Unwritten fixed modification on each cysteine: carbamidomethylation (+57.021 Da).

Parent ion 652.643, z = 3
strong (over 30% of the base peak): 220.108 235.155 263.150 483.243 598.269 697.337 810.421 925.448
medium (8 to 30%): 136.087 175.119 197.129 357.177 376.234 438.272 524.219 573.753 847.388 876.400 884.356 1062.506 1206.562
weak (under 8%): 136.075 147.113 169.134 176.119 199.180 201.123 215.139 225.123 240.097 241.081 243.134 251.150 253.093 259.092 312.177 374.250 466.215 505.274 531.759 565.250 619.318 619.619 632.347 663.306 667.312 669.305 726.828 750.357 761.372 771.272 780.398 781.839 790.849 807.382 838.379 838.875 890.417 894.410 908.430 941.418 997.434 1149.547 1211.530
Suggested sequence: [Delta:H(2)C(2)]-VHLENMGSHDIVDGNHR
Reliability: highly likely
PTMs: an acetaldehyde adduct on the N-terminus; Explained intensity: 67%; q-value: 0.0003; Measured neutral mass: 1954.907 Da
Fragment matches: 175.119 is y(1) | 215.139 is int LE-CO | 225.123 is int LE-H2O | 235.155 is a(2) | 243.134 is int LE | 251.150 is int HL | 253.093 is int HD | 263.150 is b(2) | 312.177 is y(2) | 357.177 is int LEN | 376.234 is b(3) | 466.215 is y(4)-NH3 | 483.243 is y(4) | 505.274 is b(4) | 531.759 is y(9)++ | 573.753 is b(10)++ | 598.269 is y(5) | 619.318 is b(5) | 669.305 is y(12)++ | 697.337 is y(6) | 750.357 is b(6) | 781.839 is y(14)-H2O++ | 790.849 is y(14)++ | 807.382 is b(7) | 810.421 is y(7) | 838.379 is y(15)-H2O++ | 838.875 is y(15)-NH3++ | 847.388 is y(15)++ | 876.400 is b(8)-H2O | 894.410 is b(8) | 908.430 is y(8)-NH3 | 925.448 is y(8) | 1062.506 is y(9) | 1149.547 is y(10) | 1206.562 is y(11)

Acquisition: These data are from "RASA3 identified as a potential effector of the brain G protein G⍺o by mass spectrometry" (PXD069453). The sample material stems from Mus musculus. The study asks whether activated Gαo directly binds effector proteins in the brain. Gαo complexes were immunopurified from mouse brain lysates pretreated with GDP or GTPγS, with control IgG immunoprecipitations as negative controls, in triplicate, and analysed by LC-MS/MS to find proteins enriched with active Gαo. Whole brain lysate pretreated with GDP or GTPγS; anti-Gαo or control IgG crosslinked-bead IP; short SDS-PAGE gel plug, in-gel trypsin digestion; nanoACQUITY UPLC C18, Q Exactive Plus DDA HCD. Sample conditions: material: whole brain lysate immunoprecipitate; treatment: control IgG IP; extract: gel plug in-gel tryptic digest. Proteolytic enzyme: trypsin. Instrument: Q Exactive Plus, HCD.